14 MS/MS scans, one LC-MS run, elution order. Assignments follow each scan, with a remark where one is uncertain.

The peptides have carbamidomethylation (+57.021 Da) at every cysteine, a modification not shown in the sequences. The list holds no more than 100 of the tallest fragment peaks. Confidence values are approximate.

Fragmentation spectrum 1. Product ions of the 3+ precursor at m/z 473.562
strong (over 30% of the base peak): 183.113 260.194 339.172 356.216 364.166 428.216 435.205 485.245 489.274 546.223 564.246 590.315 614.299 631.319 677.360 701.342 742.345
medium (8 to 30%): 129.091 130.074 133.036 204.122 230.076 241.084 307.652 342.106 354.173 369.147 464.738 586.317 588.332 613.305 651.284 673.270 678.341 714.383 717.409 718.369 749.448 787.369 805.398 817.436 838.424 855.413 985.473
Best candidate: RQAEEQLEACGK - 0.99
Modifications: only the fixed ones; Molecular formula: C56H95N19O22S; Backbone bonds with an ion: 6 of 11; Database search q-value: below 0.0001; Protein: Plasmalemma vesicle associated protein (Plvap, G3X924)
Labelled peaks:
- b5++, 307.652
- y6++, 339.172
- y3, 364.166
- b7++, 428.216
- y4, 435.205
- b4, 485.245
- y5, 564.246
- b5, 614.299
- b6, 742.345
- y7-H2O, 787.369
- y7, 805.398

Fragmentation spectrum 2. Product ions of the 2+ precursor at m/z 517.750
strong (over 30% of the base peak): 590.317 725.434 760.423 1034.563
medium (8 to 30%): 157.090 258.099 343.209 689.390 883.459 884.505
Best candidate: NCAVSDLQK - 0.90
Modifications: only the fixed ones; Molecular formula: C41H71N13O16S; Backbone bonds with an ion: 3 of 8; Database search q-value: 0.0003; Protein: Sodium/glucose cotransporter 4 (Slc5a9, Q8VDT1)
Labelled peaks:
- y5, 590.317
- y6, 689.390
- y7, 760.423

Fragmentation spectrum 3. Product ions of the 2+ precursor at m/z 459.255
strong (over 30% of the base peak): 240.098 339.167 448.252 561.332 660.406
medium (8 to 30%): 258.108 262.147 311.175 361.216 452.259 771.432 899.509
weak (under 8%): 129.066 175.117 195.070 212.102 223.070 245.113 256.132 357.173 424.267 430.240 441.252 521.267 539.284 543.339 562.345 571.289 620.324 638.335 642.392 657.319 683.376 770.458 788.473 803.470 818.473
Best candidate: EQVLSVSR - 0.99
Modifications: none; Molecular formula: C38H68N12O14; Backbone bonds with an ion: 7 of 7; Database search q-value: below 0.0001; Protein: Lysosome-associated membrane glycoprotein 2 (Lamp2, P17047)
Labelled peaks:
- y1, 175.117
- b2-H2O, 240.098
- b2, 258.108
- y2, 262.147
- b3-H2O, 339.167
- b3, 357.173
- y3, 361.216
- y4-H2O, 430.240
- y4, 448.252
- b4-H2O, 452.259
- b5-H2O, 539.284
- y5, 561.332
- b6-H2O, 638.335
- y6-H2O, 642.392
- y6, 660.406
- y7-H2O, 770.458
- y7-NH3, 771.432
- y7, 788.473

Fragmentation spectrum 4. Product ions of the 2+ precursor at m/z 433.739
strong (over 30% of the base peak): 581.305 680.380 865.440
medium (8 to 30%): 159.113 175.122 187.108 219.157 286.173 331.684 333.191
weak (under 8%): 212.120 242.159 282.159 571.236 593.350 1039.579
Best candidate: SVVFTSAR - 0.99
Modifications: none; Molecular formula: C38H63N11O12; Backbone bonds with an ion: 4 of 7; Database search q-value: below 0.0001; Protein: Carbonic anhydrase 14 (Ca14, Q9WVT6)
Labelled peaks:
- a2, 159.113
- y1, 175.122
- b2, 187.108
- b3, 286.173
- y6-H2O++, 331.684
- y3, 333.191
- y5, 581.305
- y6, 680.380

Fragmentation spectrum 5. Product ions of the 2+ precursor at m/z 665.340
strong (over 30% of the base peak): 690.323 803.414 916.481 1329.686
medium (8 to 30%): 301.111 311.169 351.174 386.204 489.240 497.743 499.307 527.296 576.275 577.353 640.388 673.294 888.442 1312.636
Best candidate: GEGGILINSQGER - 0.99
Modifications: none; Molecular formula: C54H92N18O21; Backbone bonds with an ion: 6 of 12; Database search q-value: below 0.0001; Protein: Succinate dehydrogenase [ubiquinone] flavoprotein subunit, mitochondrial (Sdha, Q8K2B3)
Labelled peaks:
- b4, 301.111
- y4, 489.240
- y5, 576.275
- y6-NH3, 673.294
- y6, 690.323
- y7, 803.414
- y8, 916.481

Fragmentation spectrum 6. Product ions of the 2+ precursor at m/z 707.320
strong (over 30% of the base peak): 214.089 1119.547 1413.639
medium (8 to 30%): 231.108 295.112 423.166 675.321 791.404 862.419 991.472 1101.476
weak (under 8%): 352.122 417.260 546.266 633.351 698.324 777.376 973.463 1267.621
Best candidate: FM[Oxidation]GAEASAESIER - 0.90
Modifications: oxidation on M2; Molecular formula: C58H92N16O23S; Backbone bonds with an ion: 4 of 12; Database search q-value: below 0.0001; Protein: Amino acid transporter heavy chain SLC3A1 (Slc3a1, Q91WV7)
Labelled peaks:
- b2, 295.112
- b4, 423.166
- precursor-CH4SO++, 675.321
- precursor-H2O++, 698.324
- y7, 791.404
- y8, 862.419
- y9-H2O, 973.463
- y9, 991.472
- y11, 1119.547
- precursor, 1413.639

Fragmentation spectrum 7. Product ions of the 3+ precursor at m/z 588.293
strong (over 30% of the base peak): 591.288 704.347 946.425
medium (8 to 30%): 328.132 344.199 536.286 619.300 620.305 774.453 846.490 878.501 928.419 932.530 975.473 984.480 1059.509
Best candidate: ERIGYPDDIISNENK - 0.60
Labelled peaks:
- y6, 704.347
- b8-H2O, 928.419
- b8, 946.425
- b9, 1059.509

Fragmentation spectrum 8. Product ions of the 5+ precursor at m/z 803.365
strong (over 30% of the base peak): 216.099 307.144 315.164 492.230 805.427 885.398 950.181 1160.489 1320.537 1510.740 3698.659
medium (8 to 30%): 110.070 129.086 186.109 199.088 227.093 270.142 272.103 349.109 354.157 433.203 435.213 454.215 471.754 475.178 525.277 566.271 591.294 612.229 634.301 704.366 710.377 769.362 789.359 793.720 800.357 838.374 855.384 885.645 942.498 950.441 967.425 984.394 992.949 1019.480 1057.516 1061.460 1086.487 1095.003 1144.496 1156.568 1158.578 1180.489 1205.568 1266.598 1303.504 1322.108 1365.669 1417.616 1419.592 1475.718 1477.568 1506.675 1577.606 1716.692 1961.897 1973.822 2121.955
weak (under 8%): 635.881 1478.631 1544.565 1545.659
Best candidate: TNVCGMIQGTRDDADWAHGDSSQPEQVDHTLVGQCK - 0.90
Modifications: only the fixed ones; Molecular formula: C163H254N52O61S3; Backbone bonds with an ion: 14 of 35; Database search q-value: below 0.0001; Protein: Meprin A subunit alpha (Mep1a, P28825)
Labelled peaks:
- imm. H, 110.070
- b2, 216.099
- y2, 307.144
- b3, 315.164
- y8++, 471.754
- y4, 492.230
- y5, 591.294
- y11-NH3++, 634.301
- y6, 704.366
- y7, 805.427
- y8, 942.498
- y18++, 992.949
- y9, 1057.516
- b21++, 1144.496
- y10, 1156.568
- b27++, 1478.631
- y13, 1510.740
- y19, 2121.955
- y33, 3698.659

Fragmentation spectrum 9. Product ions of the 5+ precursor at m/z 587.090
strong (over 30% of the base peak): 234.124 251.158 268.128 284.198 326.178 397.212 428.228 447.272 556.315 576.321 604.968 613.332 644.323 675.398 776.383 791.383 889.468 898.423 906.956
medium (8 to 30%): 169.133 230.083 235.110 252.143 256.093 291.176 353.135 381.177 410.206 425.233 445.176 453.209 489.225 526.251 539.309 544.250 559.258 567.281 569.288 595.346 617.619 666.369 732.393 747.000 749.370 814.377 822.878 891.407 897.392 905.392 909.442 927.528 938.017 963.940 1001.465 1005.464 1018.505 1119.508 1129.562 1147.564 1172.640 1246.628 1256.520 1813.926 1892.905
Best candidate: LHPVEVGGTDNPAFNHVELNFTDHSGK - 0.90
Modifications: none; Molecular formula: C129H191N37O42; Backbone bonds with an ion: 14 of 26; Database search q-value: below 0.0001; Protein: Sodium-coupled monocarboxylate transporter 1 (Slc5a8, Q8BYF6)
Labelled peaks:
- y4, 428.228
- b4, 447.272
- y8++, 453.209
- b5, 576.321
- y16+++, 604.968
- b13++, 644.323
- b6, 675.398
- b7, 732.393
- y13++, 749.370
- y7, 791.383
- y14-NH3++, 814.377
- y14++, 822.878
- y16-NH3++, 898.423
- y16++, 906.956
- y17++, 963.940
- y9-NH3, 1001.465
- y9, 1018.505
- y10, 1147.564
- y11, 1246.628

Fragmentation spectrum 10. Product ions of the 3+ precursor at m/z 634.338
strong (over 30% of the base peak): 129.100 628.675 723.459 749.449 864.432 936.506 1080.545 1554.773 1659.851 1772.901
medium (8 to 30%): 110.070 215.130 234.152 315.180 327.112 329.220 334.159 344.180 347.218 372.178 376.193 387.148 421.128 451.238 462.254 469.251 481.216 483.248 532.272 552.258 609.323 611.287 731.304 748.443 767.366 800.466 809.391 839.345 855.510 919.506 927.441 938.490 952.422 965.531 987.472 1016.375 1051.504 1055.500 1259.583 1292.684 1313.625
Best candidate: KLEEQSLHDVLFDLSK - 0.90
Modifications: none; Molecular formula: C85H137N21O28; Backbone bonds with an ion: 6 of 15; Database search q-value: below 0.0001
Labelled peaks:
- imm. H, 110.070
- y3-H2O, 329.220
- internal LEE, 372.178
- internal EEQ, 387.148
- y4, 462.254
- b8++, 483.248
- y5, 609.323
- y8, 936.506
- b9, 1080.545
- b11, 1292.684
- b13, 1554.773
- y15, 1772.901

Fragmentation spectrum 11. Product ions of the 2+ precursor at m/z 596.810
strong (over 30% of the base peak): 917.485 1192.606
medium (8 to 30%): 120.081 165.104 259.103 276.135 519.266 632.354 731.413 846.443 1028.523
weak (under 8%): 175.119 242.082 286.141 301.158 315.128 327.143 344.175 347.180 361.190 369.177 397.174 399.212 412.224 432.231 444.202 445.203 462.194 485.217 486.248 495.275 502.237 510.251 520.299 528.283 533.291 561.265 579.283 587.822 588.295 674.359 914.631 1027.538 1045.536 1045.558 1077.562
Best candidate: FQADVLSAWR - 0.99
Modifications: none; Molecular formula: C55H81N15O15; Backbone bonds with an ion: 8 of 9; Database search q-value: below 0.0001; Protein: Plasmalemma vesicle-associated protein (Plvap, Q91VC4)
Labelled peaks:
- imm. F, 120.081
- y1, 175.119
- b2-NH3, 259.103
- b2, 276.135
- internal ADV, 286.141
- internal QAD, 315.128
- y2-NH3, 344.175
- y3, 432.231
- b4, 462.194
- y4-NH3, 502.237
- y4, 519.266
- b5, 561.265
- precursor-NH3++, 588.295
- y5, 632.354
- b6, 674.359
- y6, 731.413
- y7, 846.443
- y8, 917.485
- y9-H2O, 1027.538
- y9-NH3, 1028.523
- y9, 1045.536
- precursor, 1192.606

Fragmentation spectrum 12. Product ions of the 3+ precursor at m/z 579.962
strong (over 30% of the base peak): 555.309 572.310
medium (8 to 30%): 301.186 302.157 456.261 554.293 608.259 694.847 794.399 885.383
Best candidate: LTFNAFTLEEPSSPGK - 0.60
Labelled peaks:
- y3, 301.186
- y6-H2O, 554.293
- y6, 572.310

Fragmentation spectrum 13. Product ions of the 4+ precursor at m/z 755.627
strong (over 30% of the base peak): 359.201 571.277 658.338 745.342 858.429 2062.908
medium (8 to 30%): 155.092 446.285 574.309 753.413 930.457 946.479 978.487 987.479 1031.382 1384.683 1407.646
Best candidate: IGPSEVENALMEHPAVSETAVISSPDPSR - 0.60
Labelled peaks:
- y3, 359.201
- y5, 571.277
- y7, 745.342
- y8, 858.429
- b13, 1407.646

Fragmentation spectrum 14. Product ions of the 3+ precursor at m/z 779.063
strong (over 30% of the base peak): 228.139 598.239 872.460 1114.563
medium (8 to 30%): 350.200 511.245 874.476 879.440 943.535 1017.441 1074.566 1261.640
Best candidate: INFLVNNGGGQFMAPVEDITAK - 0.60
Labelled peaks:
- b8, 872.460
- y10, 1074.566
- b11, 1114.563
- b12, 1261.640

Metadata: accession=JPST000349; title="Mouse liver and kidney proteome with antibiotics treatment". Species sampled: Mus musculus. Sample details: material: kidney. Proteins were cut into peptides with trypsin. The peptides were measured on TripleTOF 5600.